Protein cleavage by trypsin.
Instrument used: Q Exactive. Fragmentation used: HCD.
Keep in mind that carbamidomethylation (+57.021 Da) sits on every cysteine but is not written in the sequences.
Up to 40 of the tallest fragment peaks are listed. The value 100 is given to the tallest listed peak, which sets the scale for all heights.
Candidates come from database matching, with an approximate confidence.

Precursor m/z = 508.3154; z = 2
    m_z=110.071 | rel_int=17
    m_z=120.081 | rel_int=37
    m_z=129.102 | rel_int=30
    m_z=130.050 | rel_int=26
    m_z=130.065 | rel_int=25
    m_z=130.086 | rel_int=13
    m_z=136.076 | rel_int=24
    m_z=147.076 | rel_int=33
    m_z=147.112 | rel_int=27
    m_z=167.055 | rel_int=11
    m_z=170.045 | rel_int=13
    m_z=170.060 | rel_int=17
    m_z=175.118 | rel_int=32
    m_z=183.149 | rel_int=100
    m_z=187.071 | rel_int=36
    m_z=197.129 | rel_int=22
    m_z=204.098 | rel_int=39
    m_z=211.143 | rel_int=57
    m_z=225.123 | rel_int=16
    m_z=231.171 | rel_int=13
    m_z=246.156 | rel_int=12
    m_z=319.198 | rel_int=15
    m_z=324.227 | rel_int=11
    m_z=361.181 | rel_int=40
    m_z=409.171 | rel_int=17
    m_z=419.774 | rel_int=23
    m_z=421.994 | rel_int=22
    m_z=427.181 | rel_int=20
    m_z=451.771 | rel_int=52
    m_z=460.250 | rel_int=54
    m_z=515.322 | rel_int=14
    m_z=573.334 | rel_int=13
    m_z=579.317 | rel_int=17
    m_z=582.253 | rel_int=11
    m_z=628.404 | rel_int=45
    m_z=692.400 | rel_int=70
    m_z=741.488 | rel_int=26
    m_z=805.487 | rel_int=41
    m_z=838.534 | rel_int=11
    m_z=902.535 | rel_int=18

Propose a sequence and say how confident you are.
LPIIM[Oxidation]LTAK - confident, 99%

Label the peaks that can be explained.
147.11 y1; 319.20 y3; 579.32 y5; 692.40 y6; 805.49 y7; 902.54 y8; 451.77 y8++; 211.14 b2; 324.23 b3; 129.10 y1-H2O; 130.09 y1-NH3; 628.40 y6-CH4SO; 741.49 y7-CH4SO; 838.53 y8-CH4SO; 419.77 y8-CH4SO++; 183.15 a2

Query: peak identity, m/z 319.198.
m/z 319.198 is identified as y3, representing the last 3 residues (TAK), charge 1+.

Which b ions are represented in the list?
b2 and b3.